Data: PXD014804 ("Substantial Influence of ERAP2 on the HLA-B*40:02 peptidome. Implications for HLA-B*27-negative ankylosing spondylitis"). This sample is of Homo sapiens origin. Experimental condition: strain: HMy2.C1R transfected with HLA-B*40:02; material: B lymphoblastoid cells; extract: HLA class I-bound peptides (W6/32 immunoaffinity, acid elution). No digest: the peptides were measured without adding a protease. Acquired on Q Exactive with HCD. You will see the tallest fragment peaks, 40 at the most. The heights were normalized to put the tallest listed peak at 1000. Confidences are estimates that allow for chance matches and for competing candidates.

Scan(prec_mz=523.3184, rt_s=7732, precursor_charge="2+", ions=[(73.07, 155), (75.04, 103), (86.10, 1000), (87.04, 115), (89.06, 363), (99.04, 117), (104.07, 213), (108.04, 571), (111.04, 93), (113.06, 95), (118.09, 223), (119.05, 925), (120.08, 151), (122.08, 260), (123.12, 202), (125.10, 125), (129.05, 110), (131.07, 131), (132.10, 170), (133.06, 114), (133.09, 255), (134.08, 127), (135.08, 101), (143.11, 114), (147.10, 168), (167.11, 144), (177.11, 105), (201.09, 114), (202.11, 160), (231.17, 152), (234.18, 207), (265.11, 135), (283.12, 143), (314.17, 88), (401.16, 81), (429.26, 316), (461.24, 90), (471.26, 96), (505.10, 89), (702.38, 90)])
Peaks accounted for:
m/z 86.10: imm(L/I)
m/z 118.09: y1
m/z 231.17: y2
m/z 120.08: imm(F)
m/z 201.09: b2
m/z 702.38: b6
m/z 314.17: b3
Candidate: AELLQFLLV, 99%
Formula: C51H84N10O13; Monoisotopic mass: 1044.6219 Da; Precursor error: +0.3 ppm; Share of listed intensity explained: 23%; Cleavages seen: 5 of 8; Protein match: Melanoma-associated antigen E1 (MAGEE1, Q9HCI5); Residues: 496-504; Taxon: Homo sapiens; Residues whose order the peaks leave open: A1-E2, L4-F6